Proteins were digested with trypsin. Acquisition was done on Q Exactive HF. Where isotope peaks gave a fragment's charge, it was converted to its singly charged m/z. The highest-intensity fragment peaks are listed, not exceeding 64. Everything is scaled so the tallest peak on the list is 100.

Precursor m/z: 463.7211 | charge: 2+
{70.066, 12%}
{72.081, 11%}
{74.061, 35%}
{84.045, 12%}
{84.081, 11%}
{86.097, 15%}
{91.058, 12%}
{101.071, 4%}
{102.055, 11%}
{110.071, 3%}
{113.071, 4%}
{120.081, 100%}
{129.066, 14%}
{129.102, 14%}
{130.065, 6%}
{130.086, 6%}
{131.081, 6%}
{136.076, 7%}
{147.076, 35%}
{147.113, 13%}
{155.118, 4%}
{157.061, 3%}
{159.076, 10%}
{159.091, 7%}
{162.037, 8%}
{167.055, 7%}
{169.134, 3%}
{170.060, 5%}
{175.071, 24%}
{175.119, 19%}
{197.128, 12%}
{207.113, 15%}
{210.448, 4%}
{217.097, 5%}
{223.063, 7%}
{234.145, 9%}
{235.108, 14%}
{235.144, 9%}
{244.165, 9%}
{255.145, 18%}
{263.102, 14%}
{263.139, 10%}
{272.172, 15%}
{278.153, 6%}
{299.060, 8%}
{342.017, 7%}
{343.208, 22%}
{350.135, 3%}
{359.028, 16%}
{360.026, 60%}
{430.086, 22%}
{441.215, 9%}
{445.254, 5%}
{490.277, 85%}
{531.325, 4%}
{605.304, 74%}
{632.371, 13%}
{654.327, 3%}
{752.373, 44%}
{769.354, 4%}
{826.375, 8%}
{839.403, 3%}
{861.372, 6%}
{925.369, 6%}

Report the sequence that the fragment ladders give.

Precursor (2+) at m/z 463.7211: neutral mass 925.428 Da.

The y series is read from the C-terminus and starts from water plus a proton (19.018):
y1 175.119: +156.101 = R
y2 272.172: +97.053 = P
y3 343.208: +71.036 = A
y4 490.277: +147.069 = F
y5 605.304: +115.027 = D
y6 752.373: +147.069 = F
y7 839.403: +87.030 = S
Final y -> MH+: 87.03 = S

Answer: the peptide is SSFDFAPR, with calculated mass 925.429 Da.

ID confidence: 0.99
Peak labels:
- 70.07: imm(P)
- 120.08: imm(F)
- 147.08: a2
- 157.06: b2-H2O
- 175.07: b2
- 175.12: y1
- 207.11: SF-CO internal
- 217.10: SF-H2O internal
- 235.11: SF internal
- 255.15: y2-NH3
- 263.10: FD internal
- 272.17: y2
- 343.21: y3
- 350.14: SFD internal
- 490.28: y4
- 605.30: y5
- 752.37: y6
- 839.40: y7